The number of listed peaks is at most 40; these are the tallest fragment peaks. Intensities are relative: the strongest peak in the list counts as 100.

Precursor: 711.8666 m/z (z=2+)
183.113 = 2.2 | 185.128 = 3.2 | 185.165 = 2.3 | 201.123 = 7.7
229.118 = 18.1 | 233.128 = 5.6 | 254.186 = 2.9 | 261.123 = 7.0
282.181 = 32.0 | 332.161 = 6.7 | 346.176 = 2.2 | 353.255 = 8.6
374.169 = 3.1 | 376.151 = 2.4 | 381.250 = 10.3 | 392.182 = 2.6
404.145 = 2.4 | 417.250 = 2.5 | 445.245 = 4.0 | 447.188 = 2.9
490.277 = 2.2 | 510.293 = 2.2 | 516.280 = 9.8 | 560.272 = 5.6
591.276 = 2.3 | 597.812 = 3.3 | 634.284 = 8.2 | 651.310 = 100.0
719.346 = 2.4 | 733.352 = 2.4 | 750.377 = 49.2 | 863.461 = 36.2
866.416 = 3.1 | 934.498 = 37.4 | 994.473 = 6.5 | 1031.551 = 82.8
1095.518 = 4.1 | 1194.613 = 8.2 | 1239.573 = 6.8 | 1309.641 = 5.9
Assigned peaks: y5 at 651.31 | y6 +V at 750.38 | y7 +I at 863.46 | y8 +A at 934.50 | y9 +P at 1031.55 | y9^2+ at 516.28 | y10 +Y at 1194.61 | y10^2+ at 597.81 | y11 +D at 1309.64 | b2 +ID at 229.12 | b3 +Y at 392.18 | b5 +PA at 560.27 | y5-17 at 634.28 | y6-17 at 733.35 | b3-18 at 374.17 | a2 at 201.12 | int. AI at 185.13 | int. YP-28 at 233.13 | int. YP at 261.12 | int. PAI at 282.18 | int. YPA at 332.16 | int. DYP at 376.15 | int. PAIV at 381.25 | int. YPAI at 445.25 | int. DYPA at 447.19
Peptide: IDYPAIVPYTDR
Confidence: 99%
Mods: none; Precursor error: -0.3 ppm; Explained intensity: 90%; Backbone bonds with an ion: 7 of 11; From protein: NADH-quinone oxidoreductase subunit D (nuoD, Q8KEC0); Protein's organism: Chlorobaculum tepidum; Neutral mass: 1421.719 Da

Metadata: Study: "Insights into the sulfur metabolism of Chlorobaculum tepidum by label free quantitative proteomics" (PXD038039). This one is from Chlorobaculum tepidum TLS. Digestion was done with trypsin. Fragmented using HCD.